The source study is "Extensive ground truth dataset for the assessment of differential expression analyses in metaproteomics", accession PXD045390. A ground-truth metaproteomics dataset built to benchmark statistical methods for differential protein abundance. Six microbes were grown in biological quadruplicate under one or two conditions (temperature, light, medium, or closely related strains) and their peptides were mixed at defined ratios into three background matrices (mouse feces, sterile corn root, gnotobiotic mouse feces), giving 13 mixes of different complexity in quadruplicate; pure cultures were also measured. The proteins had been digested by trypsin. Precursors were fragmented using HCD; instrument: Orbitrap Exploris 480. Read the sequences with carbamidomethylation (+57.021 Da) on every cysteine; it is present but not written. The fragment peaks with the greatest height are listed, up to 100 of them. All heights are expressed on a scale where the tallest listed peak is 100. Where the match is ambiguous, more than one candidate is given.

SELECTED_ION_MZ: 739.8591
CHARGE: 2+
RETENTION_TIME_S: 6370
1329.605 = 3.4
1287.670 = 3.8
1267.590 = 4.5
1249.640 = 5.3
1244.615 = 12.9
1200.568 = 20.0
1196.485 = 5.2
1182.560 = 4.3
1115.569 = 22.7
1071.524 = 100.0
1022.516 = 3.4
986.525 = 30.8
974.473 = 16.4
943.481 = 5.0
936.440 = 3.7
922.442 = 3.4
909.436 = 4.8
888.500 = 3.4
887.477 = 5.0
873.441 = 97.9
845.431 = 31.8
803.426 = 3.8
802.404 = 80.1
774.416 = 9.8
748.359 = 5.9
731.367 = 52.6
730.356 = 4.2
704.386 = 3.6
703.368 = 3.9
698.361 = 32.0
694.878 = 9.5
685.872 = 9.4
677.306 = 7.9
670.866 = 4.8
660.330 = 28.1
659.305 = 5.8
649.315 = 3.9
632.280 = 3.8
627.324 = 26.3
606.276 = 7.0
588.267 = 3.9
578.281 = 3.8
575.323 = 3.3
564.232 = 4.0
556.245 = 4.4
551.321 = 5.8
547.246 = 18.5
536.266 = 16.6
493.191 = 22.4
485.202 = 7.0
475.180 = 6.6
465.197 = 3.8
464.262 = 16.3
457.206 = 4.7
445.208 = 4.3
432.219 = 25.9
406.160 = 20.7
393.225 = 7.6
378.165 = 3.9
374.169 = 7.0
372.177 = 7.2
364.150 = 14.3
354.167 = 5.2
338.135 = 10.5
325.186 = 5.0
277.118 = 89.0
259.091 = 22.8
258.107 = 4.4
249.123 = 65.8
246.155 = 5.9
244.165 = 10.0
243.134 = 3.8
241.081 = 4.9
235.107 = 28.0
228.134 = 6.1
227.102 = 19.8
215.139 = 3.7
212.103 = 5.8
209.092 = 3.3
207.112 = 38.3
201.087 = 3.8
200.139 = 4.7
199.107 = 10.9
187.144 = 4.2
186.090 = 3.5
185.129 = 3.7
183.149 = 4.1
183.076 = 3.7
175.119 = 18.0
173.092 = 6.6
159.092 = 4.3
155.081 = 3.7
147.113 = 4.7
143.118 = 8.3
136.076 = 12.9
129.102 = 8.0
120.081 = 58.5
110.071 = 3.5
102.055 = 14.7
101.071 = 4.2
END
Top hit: SFEELAAAIDGAER (0.99)
Elemental formula: C63H99N17O24 | Theoretical neutral mass: 1477.7049 Da | Error: -0.8 ppm | Intensity explained: 48% | Cleavages seen: 10 of 13 | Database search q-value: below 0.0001 | Observed mass: 1477.704 Da
Fragment ions:
m/z 102.055: imm. E
m/z 120.081: imm. F
m/z 173.092: int. AE-CO
m/z 175.119: y1
m/z 183.076: int. AE-H2O
m/z 185.129: int. LA
m/z 201.087: int. AE
m/z 207.112: a2
m/z 215.139: int. EL-CO
m/z 235.107: b2
m/z 241.081: int. EE-H2O
m/z 243.134: int. EL
m/z 258.107: int. GAE
m/z 259.091: int. EE
m/z 354.167: int. EEL-H2O
m/z 364.150: b3
m/z 372.177: int. EEL
m/z 432.219: y4
m/z 465.197: a4
m/z 475.180: b4-H2O
m/z 493.191: b4
m/z 547.246: y5
m/z 578.281: a5
m/z 588.267: b5-H2O
m/z 606.276: b5
m/z 649.315: a6
m/z 659.305: b6-H2O
m/z 660.330: y6
m/z 677.306: b6
m/z 731.367: y7
m/z 802.404: y8
m/z 873.441: y9
m/z 986.525: y10
m/z 1115.569: y11
m/z 1244.615: y12
Likely co-fragmented peptide: FEEPEFAYAFAR (2+), giving y2 246.155, b2 277.118, y3 393.225, b3 406.160, y4 464.262, y5 627.324, y6 698.361, y7 845.431, y8 974.473, y9 1071.524, y10 1200.568, y11 1329.605